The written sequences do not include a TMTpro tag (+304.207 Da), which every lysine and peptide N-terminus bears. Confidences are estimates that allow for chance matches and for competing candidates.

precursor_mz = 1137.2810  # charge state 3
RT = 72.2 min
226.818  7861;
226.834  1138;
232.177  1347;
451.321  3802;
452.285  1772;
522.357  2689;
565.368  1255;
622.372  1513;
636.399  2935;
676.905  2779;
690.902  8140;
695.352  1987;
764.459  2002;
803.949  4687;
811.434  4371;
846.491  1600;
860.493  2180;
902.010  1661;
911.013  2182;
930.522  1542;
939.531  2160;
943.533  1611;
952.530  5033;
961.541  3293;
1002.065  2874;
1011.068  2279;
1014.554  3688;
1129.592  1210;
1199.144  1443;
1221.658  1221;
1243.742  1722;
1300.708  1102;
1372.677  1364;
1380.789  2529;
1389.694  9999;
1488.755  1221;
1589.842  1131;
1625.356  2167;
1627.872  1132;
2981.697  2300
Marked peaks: y1 at 451.321 | y2 at 522.357 | y3 at 636.399 | y4 at 764.459 | y6 at 1014.554 | y7 at 1129.592 | y9 at 1389.694 | y9²⁺ at 695.352 | y10 at 1488.755 | b1 at 452.285 | b2 at 565.368 | b4 at 811.434 | b5 at 1243.742 | b5²⁺ at 622.372 | b6 at 1380.789 | b6²⁺ at 690.902 | b8²⁺ at 803.949 | b9²⁺ at 860.493 | b10²⁺ at 911.013 | b11²⁺ at 961.541 | b12²⁺ at 1011.068 | y9-NH3 at 1372.677 | b10-H2O²⁺ at 902.010 | b11-H2O²⁺ at 952.530 | b12-H2O²⁺ at 1002.065
Rank 1: FIMDKHPEITTVPYDSYQNAK
Estimated confidence: almost certain
Lower-ranked matches: none in contention
Chemical formula: C137[13C]21H244N30[15N]6O44S | Precursor mass error: +0.1 ppm | Share of listed intensity explained: 71% | Observed mass: 3408.821 Da | Residues the ladder does not order: M3-D4, P7-E8, P13-Y14, S16-Y17

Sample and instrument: Proteins were subjected to digestion with trypsin. Source instrument: Orbitrap Fusion Lumos.